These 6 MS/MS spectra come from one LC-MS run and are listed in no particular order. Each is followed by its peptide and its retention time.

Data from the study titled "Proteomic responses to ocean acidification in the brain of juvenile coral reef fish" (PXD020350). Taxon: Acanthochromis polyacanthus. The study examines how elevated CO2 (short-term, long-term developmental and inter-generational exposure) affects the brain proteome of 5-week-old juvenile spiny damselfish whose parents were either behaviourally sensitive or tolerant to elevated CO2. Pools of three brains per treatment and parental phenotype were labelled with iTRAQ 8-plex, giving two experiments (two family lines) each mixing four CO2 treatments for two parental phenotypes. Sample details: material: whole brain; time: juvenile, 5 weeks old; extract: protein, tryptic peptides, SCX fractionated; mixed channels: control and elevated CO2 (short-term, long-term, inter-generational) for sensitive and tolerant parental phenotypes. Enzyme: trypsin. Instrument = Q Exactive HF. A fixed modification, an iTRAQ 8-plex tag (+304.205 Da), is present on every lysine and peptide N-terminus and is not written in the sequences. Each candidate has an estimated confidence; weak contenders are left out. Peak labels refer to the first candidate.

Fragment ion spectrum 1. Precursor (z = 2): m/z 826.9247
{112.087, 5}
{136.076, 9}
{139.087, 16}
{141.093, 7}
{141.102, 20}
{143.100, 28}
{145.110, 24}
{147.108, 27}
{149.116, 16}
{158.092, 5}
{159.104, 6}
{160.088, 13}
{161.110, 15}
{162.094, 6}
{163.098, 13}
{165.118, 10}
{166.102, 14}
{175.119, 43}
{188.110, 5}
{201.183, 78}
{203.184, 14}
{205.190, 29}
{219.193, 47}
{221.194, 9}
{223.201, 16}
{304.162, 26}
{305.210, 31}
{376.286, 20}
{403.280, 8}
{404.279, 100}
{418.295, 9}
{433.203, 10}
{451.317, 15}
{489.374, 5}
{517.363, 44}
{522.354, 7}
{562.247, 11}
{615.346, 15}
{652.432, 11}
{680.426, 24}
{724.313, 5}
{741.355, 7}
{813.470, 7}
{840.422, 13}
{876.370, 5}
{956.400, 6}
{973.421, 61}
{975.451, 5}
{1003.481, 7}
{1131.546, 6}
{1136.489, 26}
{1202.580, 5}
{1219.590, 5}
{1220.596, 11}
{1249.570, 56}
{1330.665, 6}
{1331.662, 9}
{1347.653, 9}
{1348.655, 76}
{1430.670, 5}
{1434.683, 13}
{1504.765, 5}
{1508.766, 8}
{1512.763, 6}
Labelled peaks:
y1 +R	175.119
y2 +E	304.162
y3 +E	433.203
y4 +E	562.247
y7 +ANE	876.370
y8 +P	973.421
y9 +Y	1136.489
y10 +L	1249.570
b1 +V	404.279
b2 +L	517.363
b3 +Y	680.426
y1-NH3	158.092
y8-NH3	956.400
a1	376.286
a2	489.374
a3	652.432
imm(R-NH3)	112.087
imm(Y)	136.076
tag ion	305.210
Match: VLYPANEEEER
Estimated probability: 99%
RT: 19.6 min

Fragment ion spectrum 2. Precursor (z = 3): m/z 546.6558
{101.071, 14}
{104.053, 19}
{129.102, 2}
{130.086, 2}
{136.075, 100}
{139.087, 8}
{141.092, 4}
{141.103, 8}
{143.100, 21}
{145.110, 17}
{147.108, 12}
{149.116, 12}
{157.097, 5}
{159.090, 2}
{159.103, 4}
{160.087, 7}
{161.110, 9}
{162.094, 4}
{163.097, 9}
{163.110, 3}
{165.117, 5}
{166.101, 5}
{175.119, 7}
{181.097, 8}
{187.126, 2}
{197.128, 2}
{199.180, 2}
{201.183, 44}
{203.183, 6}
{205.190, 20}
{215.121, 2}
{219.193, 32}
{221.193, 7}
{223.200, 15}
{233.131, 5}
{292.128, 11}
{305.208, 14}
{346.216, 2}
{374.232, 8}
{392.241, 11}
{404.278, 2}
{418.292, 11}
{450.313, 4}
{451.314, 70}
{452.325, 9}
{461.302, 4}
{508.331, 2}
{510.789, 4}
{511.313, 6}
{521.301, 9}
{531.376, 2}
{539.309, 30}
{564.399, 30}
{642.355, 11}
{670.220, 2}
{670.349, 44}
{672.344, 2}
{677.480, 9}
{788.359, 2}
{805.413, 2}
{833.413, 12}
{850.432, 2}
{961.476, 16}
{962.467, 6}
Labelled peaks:
y1 +K	451.314
y2 +L	564.399
y3 +L	677.480
b1 +S	392.241
b2 +F	539.309
b3 +M	670.349
b4 +Y	833.413
b5 +Q	961.476
b2-H2O	521.301
a2	511.313
a3	642.355
a4	805.413
int. YQ	292.128
imm(Q)	101.071
imm(M)	104.053
imm(Y)	136.075
tag ion	305.208
Match: SFMYQLLK
Estimated probability: 99%
RT: 31.8 min

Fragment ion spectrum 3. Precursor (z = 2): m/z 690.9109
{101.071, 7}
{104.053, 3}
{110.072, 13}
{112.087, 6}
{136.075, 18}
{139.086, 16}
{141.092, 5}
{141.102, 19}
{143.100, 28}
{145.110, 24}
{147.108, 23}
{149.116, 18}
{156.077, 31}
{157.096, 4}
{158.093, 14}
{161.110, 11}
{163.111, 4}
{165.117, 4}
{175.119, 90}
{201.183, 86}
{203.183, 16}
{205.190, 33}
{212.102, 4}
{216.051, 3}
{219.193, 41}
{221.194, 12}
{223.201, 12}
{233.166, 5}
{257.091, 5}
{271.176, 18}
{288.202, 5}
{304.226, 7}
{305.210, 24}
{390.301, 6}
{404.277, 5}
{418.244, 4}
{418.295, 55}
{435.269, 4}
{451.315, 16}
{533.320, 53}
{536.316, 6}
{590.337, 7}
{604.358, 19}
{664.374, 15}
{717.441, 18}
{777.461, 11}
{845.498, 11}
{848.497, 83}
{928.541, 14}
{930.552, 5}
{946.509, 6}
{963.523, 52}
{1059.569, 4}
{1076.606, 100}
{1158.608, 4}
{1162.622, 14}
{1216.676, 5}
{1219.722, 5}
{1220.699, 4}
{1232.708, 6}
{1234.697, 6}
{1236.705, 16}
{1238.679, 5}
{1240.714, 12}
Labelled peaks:
y1 +R	175.119
y2 +I	288.202
y3 +F	435.269
y4 +T	536.316
y5 +Q	664.374
y6 +L	777.461
y7 +A	848.497
y8 +D	963.523
b1 +L	418.295
b2 +D	533.320
b3 +A	604.358
b4 +L	717.441
b5 +Q	845.498
y1-NH3	158.093
y2-NH3	271.176
y3-NH3	418.244
b6-H2O	928.541
a1	390.301
imm(Q)	101.071
imm(R-NH3)	112.087
tag ion	305.210
Match: LDALQTFIR
Estimated probability: 99%
RT: 36.7 min

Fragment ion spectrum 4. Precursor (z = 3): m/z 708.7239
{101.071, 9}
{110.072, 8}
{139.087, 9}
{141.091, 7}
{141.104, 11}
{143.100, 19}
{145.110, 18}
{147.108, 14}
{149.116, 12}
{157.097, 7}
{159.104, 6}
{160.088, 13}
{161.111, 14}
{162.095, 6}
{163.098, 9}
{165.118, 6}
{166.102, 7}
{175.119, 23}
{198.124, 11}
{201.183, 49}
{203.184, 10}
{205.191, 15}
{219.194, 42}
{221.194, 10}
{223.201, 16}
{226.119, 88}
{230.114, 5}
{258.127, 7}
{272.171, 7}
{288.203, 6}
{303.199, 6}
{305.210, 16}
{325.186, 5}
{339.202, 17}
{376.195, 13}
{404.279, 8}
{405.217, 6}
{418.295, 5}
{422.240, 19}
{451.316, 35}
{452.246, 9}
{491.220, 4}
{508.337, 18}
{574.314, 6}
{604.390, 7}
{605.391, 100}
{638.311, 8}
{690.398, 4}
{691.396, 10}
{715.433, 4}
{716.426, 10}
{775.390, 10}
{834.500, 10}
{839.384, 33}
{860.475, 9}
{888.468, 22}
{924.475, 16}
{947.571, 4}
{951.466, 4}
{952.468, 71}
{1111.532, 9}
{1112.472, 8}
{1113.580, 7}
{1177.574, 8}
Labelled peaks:
y1 +K	451.316
y2 +G	508.337
y3 +P	605.391
y3^2+	303.199
y5 +TQ	834.500
y6 +L	947.571
b1 +M[Oxidation]	452.246
b3 +AD	638.311
b6 +SGG	839.384
b7 +L	952.468
b9 +PQ	1177.574
y4-H2O	715.433
y4-NH3	716.426
b3-CH4SO	574.314
b6-CH4SO	775.390
b7-CH4SO	888.468
b9-CH4SO	1113.580
a7	924.475
int. GGLP	325.186
int. LPQ	339.202
imm(Q)	101.071
tag ion	305.210
Match: M[Oxidation]ADSGGLPQLTQPGK
Estimated probability: 99%
RT: 21.9 min

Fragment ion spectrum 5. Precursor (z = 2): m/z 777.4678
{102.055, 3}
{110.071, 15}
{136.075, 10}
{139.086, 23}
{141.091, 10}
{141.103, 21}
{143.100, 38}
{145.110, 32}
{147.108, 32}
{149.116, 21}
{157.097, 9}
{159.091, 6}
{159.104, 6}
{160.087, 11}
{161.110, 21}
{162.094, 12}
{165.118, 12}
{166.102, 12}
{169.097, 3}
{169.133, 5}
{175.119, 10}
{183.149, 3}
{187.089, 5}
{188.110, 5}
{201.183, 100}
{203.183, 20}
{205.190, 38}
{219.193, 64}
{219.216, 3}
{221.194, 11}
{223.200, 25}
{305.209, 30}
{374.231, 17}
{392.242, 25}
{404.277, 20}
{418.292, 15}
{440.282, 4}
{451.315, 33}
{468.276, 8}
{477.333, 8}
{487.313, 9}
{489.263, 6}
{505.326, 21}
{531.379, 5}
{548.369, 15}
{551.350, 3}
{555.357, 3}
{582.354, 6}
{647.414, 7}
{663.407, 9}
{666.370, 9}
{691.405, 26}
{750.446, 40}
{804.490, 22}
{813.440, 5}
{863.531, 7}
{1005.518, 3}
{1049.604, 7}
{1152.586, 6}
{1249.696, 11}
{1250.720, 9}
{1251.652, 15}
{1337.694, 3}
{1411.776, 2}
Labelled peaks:
y1 +K	451.315
y2 +M	582.354
y4 +PA	750.446
y5 +L	863.531
y6 +W	1049.604
b1 +S	392.242
b2 +I	505.326
b3 +W	691.405
b4 +L	804.490
b2-H2O	487.313
a2	477.333
a3	663.407
imm(W)	159.091
tag ion	305.209
Match: SIWLPAMK
Estimated probability: 99%
Looks chimeric with: VFDFYEK [z=2] - b2 551.350, b3 666.370, b4 813.440, y5 1005.518, y6 1152.586
RT: 30.2 min

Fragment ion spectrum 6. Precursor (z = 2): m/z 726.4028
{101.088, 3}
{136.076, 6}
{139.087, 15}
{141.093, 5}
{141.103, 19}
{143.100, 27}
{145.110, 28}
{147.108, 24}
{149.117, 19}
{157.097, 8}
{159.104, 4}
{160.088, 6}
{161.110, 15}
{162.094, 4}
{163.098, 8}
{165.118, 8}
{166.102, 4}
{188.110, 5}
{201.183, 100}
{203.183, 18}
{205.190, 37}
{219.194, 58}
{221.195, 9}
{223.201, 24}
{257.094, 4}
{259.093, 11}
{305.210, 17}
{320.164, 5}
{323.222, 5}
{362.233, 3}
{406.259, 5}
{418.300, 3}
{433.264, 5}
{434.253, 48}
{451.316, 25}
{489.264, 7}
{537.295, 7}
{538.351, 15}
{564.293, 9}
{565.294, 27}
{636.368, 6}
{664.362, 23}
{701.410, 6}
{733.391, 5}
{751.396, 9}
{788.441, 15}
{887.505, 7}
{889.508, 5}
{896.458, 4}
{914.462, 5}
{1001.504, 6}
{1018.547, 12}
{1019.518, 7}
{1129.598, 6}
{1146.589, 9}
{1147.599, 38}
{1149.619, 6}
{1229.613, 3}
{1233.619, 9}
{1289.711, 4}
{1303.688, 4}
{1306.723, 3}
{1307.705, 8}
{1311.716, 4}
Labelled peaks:
y1 +K	451.316
y2 +S	538.351
y3 +Y	701.410
y4 +S	788.441
y5 +V	887.505
y6 +M	1018.547
b1 +E	434.253
b2 +M	565.294
b3 +V	664.362
b4 +S	751.396
b5 +Y	914.462
b6 +S	1001.504
b4-H2O	733.391
b5-H2O	896.458
a1	406.259
a2	537.295
a3	636.368
imm(Y)	136.076
tag ion	305.210
Match: EMVSYSK
Estimated probability: 99%
RT: 16.8 min